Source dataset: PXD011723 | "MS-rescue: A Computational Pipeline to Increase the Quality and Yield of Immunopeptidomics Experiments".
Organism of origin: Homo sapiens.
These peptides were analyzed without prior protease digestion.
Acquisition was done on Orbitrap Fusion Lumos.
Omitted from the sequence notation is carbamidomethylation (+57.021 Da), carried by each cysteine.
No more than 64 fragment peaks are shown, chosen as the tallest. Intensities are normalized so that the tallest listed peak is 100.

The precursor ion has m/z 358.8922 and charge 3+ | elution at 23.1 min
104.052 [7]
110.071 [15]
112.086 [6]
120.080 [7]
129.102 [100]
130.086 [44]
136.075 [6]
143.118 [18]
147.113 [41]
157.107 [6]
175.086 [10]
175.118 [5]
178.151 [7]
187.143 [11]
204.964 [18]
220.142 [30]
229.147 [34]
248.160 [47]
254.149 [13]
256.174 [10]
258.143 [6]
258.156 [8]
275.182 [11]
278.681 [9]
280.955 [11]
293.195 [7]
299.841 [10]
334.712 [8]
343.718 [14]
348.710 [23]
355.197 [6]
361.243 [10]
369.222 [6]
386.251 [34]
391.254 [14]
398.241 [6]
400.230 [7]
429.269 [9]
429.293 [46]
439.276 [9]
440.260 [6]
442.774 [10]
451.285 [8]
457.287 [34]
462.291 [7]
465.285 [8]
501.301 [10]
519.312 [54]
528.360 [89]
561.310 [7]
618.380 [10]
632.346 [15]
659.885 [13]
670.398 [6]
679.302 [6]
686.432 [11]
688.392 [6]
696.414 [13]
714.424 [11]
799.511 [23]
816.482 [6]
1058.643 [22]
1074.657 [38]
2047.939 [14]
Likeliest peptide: RTKAVGTITK (prob. 99%)
Formula: C46H87N15O14
Error: -0.9 ppm
Intensity explained: 58%
Protein match: GTP-binding protein 1 (GTPBP1, O00178)
Residues: 563-572
Observed mass: 1073.655 Da
Residues whose order the peaks leave open: R1-T2
Peak identities: 129.102 -> y1-H2O+, 519.312 -> y5+, 248.160 -> y2+, 429.293 -> a4+, 130.086 -> y1-NH3+, 147.113 -> y1+, 1074.657 -> p+, 229.147 -> b4++, 386.251 -> b3+, 457.287 -> b4+, 220.142 -> b4-H2O++, 348.710 -> b7-H2O++, 696.414 -> b7-H2O+, 714.424 -> b7+, 686.432 -> a7+, 618.380 -> y6+, 361.243 -> y3+, 501.301 -> y5-H2O+, 439.276 -> b4-H2O+, 278.681 -> b5++, 258.156 -> b2+, 462.291 -> y4+, 112.086 -> immonium R-NH3, 258.143 -> internal VGT, 369.222 -> b3-NH3+, 440.260 -> b4-NH3+